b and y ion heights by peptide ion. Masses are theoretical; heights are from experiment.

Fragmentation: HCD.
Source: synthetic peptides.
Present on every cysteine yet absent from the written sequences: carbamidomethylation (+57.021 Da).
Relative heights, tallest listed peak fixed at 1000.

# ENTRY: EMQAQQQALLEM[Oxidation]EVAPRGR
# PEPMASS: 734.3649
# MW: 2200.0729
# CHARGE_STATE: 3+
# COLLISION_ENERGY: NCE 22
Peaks
906.973  1000 [y(16)++]
807.425  999 [y(14)++]
871.454  792 [y(15)++]
743.396  565 [y(13)++]
679.366  392 [y(12)++]
971.002  374 [y(17)++]
643.848  199 [y(11)++]
587.306  176 [y(10)++]
389.149  130 [b(3)]
530.764  109 [y(9)++]
278.669  97 [y(5)++]
261.090  83 [b(2)]
460.186  76 [b(4)]
716.303  59 [b(6)]
243.151  49 [y(4)++]
466.243  46 [y(8)++]
588.245  32 [b(5)]
392.725  25 [y(7)++]
1036.522  14 [y(18)++]
844.362  13 [b(7)]
175.119  12 [y(1)]
328.204  12 [y(6)++]

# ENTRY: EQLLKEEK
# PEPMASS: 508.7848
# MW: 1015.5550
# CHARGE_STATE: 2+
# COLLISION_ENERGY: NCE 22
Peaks
276.155  1000 [y(2)]
759.461  850 [y(6)]
258.108  605 [b(2)]
147.113  602 [y(1)]
646.377  547 [y(5)]
405.198  392 [y(3)]
870.457  364 [b(7)]
533.293  288 [y(4)]
371.193  202 [b(3)]

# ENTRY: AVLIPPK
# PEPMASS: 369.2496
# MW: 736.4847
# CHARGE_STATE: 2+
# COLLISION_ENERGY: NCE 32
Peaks
341.218  1000 [y(3)]
244.166  259 [y(2)]
171.113  160 [b(2)]
147.113  47 [y(1)]
454.302  46 [y(4)]
284.197  37 [b(3)]
567.386  20 [y(5)]
666.455  2 [y(6)]